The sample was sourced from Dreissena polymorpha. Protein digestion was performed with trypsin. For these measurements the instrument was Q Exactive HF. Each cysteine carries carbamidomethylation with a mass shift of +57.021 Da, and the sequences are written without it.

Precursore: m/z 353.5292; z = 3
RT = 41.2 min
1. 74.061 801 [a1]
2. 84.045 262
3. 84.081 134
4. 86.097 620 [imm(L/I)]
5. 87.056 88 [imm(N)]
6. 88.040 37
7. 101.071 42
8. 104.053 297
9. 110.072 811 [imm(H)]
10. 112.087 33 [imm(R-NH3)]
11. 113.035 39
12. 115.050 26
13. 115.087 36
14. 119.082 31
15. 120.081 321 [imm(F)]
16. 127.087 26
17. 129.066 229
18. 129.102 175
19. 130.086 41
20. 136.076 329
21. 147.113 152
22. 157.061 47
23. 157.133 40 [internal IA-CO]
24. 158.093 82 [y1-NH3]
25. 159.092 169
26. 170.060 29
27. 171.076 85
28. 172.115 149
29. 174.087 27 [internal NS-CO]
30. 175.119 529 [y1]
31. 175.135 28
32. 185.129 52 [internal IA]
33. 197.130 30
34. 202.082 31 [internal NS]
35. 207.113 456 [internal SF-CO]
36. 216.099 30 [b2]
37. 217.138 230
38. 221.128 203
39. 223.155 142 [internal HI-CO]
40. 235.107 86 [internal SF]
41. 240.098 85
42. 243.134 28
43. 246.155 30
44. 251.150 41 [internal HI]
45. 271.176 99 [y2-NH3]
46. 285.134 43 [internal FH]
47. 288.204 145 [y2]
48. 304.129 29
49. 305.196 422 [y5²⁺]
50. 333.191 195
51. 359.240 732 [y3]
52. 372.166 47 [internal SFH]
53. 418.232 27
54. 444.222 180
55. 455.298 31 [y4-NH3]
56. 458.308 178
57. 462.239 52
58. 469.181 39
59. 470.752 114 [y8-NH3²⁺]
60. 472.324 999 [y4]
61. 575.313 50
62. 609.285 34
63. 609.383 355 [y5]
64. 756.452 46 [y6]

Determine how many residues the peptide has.
It has 9 residues.

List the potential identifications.
TNSFHIALR, 99%

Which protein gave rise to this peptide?
Uncharacterized protein (DPMN_097141, A0A9D4R4B0), residues 11 to 19.

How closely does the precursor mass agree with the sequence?
That is an error of -1.0 ppm, since the calculated m/z is 353.5296.

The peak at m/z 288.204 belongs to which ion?
That's y2 at m/z 288.204, in other words the last 2 residues (LR), charge 1+.